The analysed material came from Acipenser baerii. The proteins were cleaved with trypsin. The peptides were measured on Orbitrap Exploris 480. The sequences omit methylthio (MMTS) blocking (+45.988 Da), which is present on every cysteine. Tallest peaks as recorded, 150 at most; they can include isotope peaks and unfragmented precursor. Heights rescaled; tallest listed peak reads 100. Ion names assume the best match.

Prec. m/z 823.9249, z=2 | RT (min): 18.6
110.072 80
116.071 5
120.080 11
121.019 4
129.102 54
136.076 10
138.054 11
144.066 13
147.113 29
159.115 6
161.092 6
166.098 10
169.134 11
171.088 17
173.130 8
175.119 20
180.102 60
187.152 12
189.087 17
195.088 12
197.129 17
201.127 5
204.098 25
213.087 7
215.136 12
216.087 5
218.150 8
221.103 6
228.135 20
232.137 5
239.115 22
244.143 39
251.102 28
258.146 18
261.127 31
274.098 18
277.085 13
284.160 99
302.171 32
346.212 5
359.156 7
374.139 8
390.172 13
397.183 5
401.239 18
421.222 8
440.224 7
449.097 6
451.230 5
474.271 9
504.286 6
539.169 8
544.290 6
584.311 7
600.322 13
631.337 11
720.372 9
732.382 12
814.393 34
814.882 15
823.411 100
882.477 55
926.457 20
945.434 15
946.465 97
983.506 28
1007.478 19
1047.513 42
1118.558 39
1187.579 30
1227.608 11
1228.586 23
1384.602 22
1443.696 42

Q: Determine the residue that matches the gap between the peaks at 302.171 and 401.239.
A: Measured gap 99.068 versus residue mass 99.068: a match to valine (V).

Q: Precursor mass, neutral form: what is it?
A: 1645.835 Da [(m/z − 1.00728) × 2].

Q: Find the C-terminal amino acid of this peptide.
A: Residue: lysine (K).

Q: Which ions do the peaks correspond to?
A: 147.113 y1, 218.150 y2, 346.212 y3, 474.271 y4, 720.372 y6, 946.465 y8, 1047.513 y9, 1118.558 y10, 189.087 b2, 302.171 b3, 401.239 b4, 129.102 y1-H2O, 201.127 y2-NH3, 1228.586 y11-H2O, 284.160 b3-H2O, 161.092 a2, 374.139 int. PEM[Oxidation]

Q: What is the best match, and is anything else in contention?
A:
1. STLVQATPEM[Oxidation]VQQAK (confidence 0.99)